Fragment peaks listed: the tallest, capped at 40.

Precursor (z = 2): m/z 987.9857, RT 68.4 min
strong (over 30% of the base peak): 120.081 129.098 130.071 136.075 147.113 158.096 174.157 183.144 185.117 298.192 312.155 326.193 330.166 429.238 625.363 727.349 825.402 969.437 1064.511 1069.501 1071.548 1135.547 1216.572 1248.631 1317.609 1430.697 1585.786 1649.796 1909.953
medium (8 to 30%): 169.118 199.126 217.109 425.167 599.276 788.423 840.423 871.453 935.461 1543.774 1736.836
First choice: [Delta:H(2)C(2)]-WLSGEQLAEM[Oxidation]YHELVK - high
Monoisotopic mass: 1973.9557 Da
Bond coverage: 9 of 15
Observed mass: 1973.957 Da
Annotated peaks:
136.075 → Y immonium
147.113 → y1
298.192 → a2
599.276 → b5
625.363 → y5
727.349 → b6
788.423 → y6
825.402 → y14 2+
840.423 → b7
935.461 → y7
1064.511 → y8
1071.548 → y9-CH4SO
1135.547 → y9
1248.631 → y10
1585.786 → y14-CH4SO
1649.796 → y14

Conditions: Digest: trypsin.